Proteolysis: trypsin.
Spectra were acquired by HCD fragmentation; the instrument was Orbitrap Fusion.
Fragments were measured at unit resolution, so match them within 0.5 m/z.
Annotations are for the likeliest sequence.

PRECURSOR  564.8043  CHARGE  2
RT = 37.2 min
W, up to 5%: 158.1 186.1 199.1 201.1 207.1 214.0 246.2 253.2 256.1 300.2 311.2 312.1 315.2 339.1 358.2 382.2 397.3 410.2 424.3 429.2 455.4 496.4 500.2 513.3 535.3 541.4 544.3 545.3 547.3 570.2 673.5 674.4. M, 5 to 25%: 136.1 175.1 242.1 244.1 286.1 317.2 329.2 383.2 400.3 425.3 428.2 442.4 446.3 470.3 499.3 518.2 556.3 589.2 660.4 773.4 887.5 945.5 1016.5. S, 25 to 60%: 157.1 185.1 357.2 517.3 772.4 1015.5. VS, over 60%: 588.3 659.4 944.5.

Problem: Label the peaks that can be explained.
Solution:
175.1: y_1 +R
246.2: y_2 +A
317.2: y_3 +A
446.3: y_4 +E
517.3: y_5 +A
588.3: y_6 +A
659.4: y_7 +A
772.4: y_8 +L
887.5: y_9 +D
944.5: y_10 +G
1015.5: y_11 +A
185.1: b_2 +IA
242.1: b_3 +G
357.2: b_4 +D
470.3: b_5 +L
541.4: b_6 +A
300.2: y_3-NH3
428.2: y_4-H2O
570.2: y_6-H2O
339.1: b_4-H2O
329.2: a_4
442.4: a_5
157.1: a_2 or y_1-H2O
358.2: b_4 13C
518.2: y_5 13C
589.2: y_6 13C
660.4: y_7 13C
773.4: y_8 13C
945.5: y_10 13C
1016.5: y_11 13C

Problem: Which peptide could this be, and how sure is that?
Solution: IAGDLAAAEAAR (0.99)

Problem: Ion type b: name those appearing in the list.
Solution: b2, b3, b4, b5 and b6.

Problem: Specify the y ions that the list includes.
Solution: y1, y2, y3, y4, y5, y6, y7, y8, y9, y10 and y11.

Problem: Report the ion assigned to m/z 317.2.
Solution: The signal at m/z 317.2 is annotated y_3: the last 3 residues (AAR), charge 1+.

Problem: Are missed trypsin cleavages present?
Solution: Zero missed sites.